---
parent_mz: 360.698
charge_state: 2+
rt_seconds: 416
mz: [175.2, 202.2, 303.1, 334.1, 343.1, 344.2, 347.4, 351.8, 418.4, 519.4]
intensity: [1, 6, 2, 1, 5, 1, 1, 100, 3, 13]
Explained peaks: 351.8 parent-H2O++; 519.4 y5; 202.2 b2; 418.4 y4; 347.4 y3
Proposed sequence: SNTASLK (98%)
Monoisotopic mass: 719.3814 Da
Bond coverage: 3 of 6

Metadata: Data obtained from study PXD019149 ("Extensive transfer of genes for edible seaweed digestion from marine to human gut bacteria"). The material is from Bacteroides thetaiotaomicron. The sample: strain: 3731. Digestion of the proteins employed trypsin. The fragmentation method was CID, and the measurements were made on LTQ Orbitrap Classic. Expect fragment mass errors of up to 0.5 m/z.